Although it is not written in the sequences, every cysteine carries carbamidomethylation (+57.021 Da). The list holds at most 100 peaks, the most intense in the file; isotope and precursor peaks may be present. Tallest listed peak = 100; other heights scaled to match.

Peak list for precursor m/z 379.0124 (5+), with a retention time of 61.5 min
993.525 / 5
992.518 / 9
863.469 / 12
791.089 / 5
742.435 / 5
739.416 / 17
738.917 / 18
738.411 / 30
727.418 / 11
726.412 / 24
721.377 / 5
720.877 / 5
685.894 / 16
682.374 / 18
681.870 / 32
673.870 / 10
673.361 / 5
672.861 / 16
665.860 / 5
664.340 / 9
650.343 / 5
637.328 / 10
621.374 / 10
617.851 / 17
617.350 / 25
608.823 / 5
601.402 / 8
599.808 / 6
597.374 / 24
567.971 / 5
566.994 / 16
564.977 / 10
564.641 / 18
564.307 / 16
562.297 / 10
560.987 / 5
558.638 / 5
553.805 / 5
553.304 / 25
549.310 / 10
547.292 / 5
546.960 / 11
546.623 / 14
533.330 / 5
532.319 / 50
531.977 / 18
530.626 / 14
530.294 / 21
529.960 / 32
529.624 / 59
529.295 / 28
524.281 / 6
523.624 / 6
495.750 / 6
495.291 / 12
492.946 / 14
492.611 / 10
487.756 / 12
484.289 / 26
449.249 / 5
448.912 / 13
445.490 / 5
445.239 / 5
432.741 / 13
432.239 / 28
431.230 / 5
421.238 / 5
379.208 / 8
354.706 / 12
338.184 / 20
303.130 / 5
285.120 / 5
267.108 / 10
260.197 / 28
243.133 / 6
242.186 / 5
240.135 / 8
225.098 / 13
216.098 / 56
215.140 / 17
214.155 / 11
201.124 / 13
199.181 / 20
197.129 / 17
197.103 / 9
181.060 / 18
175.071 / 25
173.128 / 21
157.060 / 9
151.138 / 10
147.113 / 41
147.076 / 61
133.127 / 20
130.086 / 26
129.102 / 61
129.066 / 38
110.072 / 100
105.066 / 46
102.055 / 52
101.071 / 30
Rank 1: LSSQIEKLEHEISHLK
Posterior probability: 99%
Chemical formula: C83H139N23O27; Mass error: +2.4 ppm; Explained intensity: 51%; Backbone bonds with an ion: 12 of 15; Protein match: Nucleoprotein TPR (TPR, P12270); Organism: Homo sapiens; Order not fixed by the main ion series: L1-S2, S3-Q4, S13-H14
Fragment ions:
mz,ion
147.113,y1+
260.197,y2+
484.289,y4+
597.374,y5+
726.412,y6+
863.469,y7+
432.239,y7++
992.518,y8+
553.304,y9++
617.350,y10++
681.870,y11++
738.411,y12++
492.611,y12+++
564.307,y14+++
201.124,b2+
529.295,b5+
129.102,y1-H2O+
130.086,y1-NH3+
242.186,y2-H2O+
354.706,y6-H2O++
487.756,y8-H2O++
672.861,y11-H2O++
173.128,a2+
285.120,SSQ-H2O internal
303.130,SSQ internal
338.184,ISH internal
101.071,imm. Q
102.055,imm. E
110.072,imm. H
432.741,y7++ iso1
492.946,y12+++ iso1
553.805,y9++ iso1
564.641,y14+++ iso1
564.977,y14+++ iso2
617.851,y10++ iso1
673.361,y11-H2O++ iso1
682.374,y11++ iso1
727.418,y6+ iso1
738.917,y12++ iso1
739.416,y12++ iso2
993.525,y8+ iso1

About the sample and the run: The sample analysed here came from Homo sapiens. Experimental condition: extract: whole proteome; method: triplex SILAC (light/medium/heavy), basic reversed-phase fractionation, Q Exactive; silac mix: light DMSO, medium lenalidomide 1 uM, heavy lenalidomide 10 uM; fraction: 08. Digestion protease: trypsin. Fragmentation technique: HCD.